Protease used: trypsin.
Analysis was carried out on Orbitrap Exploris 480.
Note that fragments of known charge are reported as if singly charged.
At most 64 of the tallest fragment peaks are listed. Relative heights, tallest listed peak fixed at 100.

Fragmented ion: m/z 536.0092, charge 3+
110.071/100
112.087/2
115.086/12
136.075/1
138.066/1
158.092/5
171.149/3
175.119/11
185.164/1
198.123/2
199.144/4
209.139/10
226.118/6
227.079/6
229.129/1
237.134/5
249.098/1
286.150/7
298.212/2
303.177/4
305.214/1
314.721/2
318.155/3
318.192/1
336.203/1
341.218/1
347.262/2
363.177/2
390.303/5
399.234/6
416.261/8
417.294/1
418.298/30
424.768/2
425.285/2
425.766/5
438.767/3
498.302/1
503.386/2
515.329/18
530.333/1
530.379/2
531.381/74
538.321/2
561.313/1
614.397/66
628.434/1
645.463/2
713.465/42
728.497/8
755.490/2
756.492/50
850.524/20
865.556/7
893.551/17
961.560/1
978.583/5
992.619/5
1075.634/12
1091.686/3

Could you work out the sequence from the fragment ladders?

The precursor ion (m/z 536.0092, charge 3+) has a neutral mass of 1605.006 Da.

For the y series, read from the C-terminus and start from water plus a proton (19.018):
y1 175.119: +156.101 = R
y? 303.177: +128.058 = possibly Q, or A + G (order not shown)
y? 416.261: +113.084 = L/I
y? 515.329: +99.068 = V
y? 614.397: +99.068 = V
y? 713.465: +99.068 = V
y? 850.524: +137.059 = H
y? 978.583: +128.059 = Q
y? 1075.634: +97.051 = P
Last y ion to whole peptide (MH+): 530.38 = perhaps L/I + L/I, after taking off the terminal +304.21

b series, N-terminal residue first, counted from a proton (1.007):
b1 418.298: +417.291 = L/I with the terminal +304.21
b2 531.381: +113.083 = L/I
b3 628.434: +97.053 = P
b4 756.492: +128.058 = Q
b5 893.551: +137.059 = H
b6 992.619: +99.068 = V
b7 1091.686: +99.067 = V

Sequence with mass gaps: [+304.2071]-LLPQHVVVL<128.058>R. I and L are not distinguished.

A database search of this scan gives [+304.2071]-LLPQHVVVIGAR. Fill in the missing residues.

Gap 128.058 -> GA (128.059)
Peptide mass: 1605.005 Da (calculated).

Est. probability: 0.99
Fragment matches: 175.119 is y1 +R, 303.177 is y3 +GA, 416.261 is y4 +I, 515.329 is y5 +V, 614.397 is y6 +V, 713.465 is y7 +V, 850.524 is y8 +H, 425.766 is y8++, 978.583 is y9 +Q, 1075.634 is y10 +P, 538.321 is y10++, 418.298 is b1 +[+304.2071]-L, 531.381 is b2 +L, 628.434 is b3 +P, 756.492 is b4 +Q, 893.551 is b5 +H, 992.619 is b6 +V, 1091.686 is b7 +V, 158.092 is y1-NH3, 229.129 is y2-NH3, 286.150 is y3-NH3, 399.234 is y4-NH3, 498.302 is y5-NH3, 961.560 is y9-NH3, 438.767 is b5-NH3++, 390.303 is a1, 503.386 is a2, 728.497 is a4, 865.556 is a5, 530.333 is p-NH3+++, 171.149 is internal VV-CO, 198.123 is internal PQ-CO, 199.144 is internal VV, 209.139 is internal HV-CO, 226.118 is internal PQ, 237.134 is internal HV, 298.212 is internal VVV, 336.203 is internal HVV, 341.218 is internal VIGA, 363.177 is internal PQH, 561.313 is internal PQHVV, 110.071 is immonium H, 112.087 is immonium R-NH3, 305.214 is intact tag